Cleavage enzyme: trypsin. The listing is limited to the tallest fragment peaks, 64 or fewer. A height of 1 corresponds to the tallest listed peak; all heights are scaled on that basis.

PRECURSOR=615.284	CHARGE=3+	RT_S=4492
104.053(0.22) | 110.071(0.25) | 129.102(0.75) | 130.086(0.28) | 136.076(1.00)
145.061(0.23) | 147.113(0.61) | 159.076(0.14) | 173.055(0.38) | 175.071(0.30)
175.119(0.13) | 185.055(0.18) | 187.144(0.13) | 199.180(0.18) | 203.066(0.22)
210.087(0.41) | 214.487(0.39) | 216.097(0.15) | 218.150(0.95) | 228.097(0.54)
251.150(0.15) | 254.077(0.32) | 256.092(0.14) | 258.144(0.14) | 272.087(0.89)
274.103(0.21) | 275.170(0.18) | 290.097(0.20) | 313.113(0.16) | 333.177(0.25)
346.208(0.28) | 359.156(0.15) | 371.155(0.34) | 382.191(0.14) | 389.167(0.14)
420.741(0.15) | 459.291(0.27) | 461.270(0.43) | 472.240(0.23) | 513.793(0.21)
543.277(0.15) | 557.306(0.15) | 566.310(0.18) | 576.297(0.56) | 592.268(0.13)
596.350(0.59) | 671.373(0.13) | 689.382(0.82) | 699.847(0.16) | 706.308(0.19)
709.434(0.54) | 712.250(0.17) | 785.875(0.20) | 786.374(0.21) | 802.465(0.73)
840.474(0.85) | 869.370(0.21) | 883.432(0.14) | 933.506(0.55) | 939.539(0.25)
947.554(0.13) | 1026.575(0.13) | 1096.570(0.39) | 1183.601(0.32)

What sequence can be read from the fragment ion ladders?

The precursor at m/z 615.284 with charge 3+ has a neutral mass of 1842.830 Da.

The y ladder begins at 19.018 (water plus a proton) and is read from the C-terminus:
y1 147.113: +128.095 = K
y2 218.150: +71.037 = A
y3 333.177: +115.027 = D
y4 461.270: +128.093 = K
y5 576.297: +115.027 = D
y6 689.382: +113.085 = L/I
y7 802.465: +113.083 = L/I
y8 933.506: +131.041 = M
y9 1096.570: +163.064 = Y
y10 1183.601: +87.031 = S
Gap from the last y ion to MH+: 660.24 = an open gap

Reading the b ions from the N-terminus, with a proton (1.007) as the start:
b2 173.055: +172.048 = a mass that would fit D + G
b3 274.103: +101.048 = T

b 274.103 plus y 1183.601 differs from the neutral mass plus two protons by 387.14 = an open gap

Sequence with mass gaps: <gap 172.048>T<gap 387.14>SYMLLDKDAK. Leu and Ile weigh the same, so both are written L.

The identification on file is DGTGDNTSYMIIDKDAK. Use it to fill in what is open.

DG weighs 172.048, for the gap of 172.048.
GDNT weighs 387.139, for the gap of 387.14.
Total: 1842.831 Da calculated, 1842.830 Da from the precursor.

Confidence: 99%
What each peak is:
ion	m/z
immonium Y	136.08
y2	218.15
y6	689.38
y1-H2O	129.10
y7	802.47
y1	147.11
y5	576.30
y8	933.51
y4	461.27
y9	1096.57
b2	173.06
y10	1183.60
y1-NH3	130.09
y3	333.18
a2	145.06
IDKD internal	472.24
immonium M	104.05
y14^2 M+1	786.37
b3	274.10
y14^2	785.88
b4-H2O	313.11
y12^2	699.85
DKD internal	359.16
NT internal	216.10
GT internal	159.08
b3-H2O	256.09
y6-H2O	671.37